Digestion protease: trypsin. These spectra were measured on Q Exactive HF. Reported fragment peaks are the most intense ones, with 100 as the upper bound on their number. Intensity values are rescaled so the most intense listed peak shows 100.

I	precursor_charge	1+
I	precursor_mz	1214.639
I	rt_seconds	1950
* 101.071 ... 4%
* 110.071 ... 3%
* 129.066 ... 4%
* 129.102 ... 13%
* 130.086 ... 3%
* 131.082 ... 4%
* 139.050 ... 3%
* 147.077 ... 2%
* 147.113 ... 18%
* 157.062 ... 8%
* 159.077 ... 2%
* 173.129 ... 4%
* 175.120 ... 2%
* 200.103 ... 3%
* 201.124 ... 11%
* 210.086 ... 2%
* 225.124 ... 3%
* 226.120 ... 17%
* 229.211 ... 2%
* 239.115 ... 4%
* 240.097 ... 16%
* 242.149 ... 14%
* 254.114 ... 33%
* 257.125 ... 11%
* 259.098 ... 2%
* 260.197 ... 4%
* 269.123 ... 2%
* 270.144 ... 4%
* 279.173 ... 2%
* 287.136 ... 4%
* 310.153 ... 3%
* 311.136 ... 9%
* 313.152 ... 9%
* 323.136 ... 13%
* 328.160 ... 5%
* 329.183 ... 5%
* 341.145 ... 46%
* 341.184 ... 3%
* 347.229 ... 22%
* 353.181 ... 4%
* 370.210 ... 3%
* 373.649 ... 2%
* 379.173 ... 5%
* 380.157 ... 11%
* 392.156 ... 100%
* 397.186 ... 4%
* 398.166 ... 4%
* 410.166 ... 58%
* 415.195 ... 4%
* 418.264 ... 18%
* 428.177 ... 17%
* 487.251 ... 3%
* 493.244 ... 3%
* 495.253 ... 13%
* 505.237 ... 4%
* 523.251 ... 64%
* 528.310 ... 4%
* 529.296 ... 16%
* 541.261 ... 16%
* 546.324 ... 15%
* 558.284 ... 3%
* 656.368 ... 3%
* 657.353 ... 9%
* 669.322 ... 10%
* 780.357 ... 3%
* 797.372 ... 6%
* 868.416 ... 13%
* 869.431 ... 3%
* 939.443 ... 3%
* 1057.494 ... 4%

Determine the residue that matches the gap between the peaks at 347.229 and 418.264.
Peak-to-peak difference 71.035; matches alanine (A), residue mass 71.037.

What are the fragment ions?
y1 +K 147.11
y2 +L 260.20
y3 +S 347.23
y4 +A 418.26
y5 +Q 546.32
b3 +[-17.0265]-QAA 254.11
b4 +S 341.15
b5 +S 428.18
b6 +L 541.26
b7 +Q 669.32
b8 +Q 797.37
b9 +A 868.42
y1-H2O 129.10
y6-H2O 656.37
y6-NH3 657.35
b6-H2O 523.25
b8-NH3 780.36
a3 226.12
a4 313.15
AS-CO internal 131.08
AS internal 159.08
SL-CO internal 173.13
QA internal 200.10
SL internal 201.12
LQ internal 242.15
QQ internal 257.13
QAS-H2O internal 269.12
QAS internal 287.14
QQA internal 328.16
SLQ internal 329.18
LQQ internal 370.21
QQAS internal 415.20
imm Q 101.07

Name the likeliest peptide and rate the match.
[-17.0265]-QAASSLQQASLK
P(correct): 99%
Could also be: nothing close

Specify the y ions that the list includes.
y1, y2, y3, y4 and y5.

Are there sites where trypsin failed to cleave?
Zero.